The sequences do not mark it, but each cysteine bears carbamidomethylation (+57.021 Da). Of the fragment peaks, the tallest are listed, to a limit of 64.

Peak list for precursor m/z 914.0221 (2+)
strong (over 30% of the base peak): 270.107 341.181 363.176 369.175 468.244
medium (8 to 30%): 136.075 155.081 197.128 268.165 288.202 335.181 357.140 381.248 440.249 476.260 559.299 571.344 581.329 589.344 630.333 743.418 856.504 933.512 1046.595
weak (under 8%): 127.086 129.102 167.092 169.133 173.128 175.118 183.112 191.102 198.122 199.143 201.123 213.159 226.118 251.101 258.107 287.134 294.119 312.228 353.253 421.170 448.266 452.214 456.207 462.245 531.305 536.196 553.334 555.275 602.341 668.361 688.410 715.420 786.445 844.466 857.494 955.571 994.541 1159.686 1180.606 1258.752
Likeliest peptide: LSPGDVVIIPAGHPVAITA
Posterior probability: 90%
Calculated monoisotopic mass: 1826.0302 Da
Mass error: -0.3 ppm
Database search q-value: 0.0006
Peptide ends: one end was not made by the enzyme
Order taken from the database: L1-S2, P3-V6, P10-H13, P14-I17, T18-A19
Fragment matches: 933.512 = y(10), 571.344 = y(6), 1046.595 = y(11), 191.102 = y(2), 553.334 = y(6)-H2O, 1159.686 = y(12), 201.123 = b(2), 1258.752 = y(13), 173.128 = a(2), 668.361 = b(7), 452.214 = b(5)-H2O, 183.112 = b(2)-H2O

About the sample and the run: The protease used was trypsin. The data were collected using HCD fragmentation.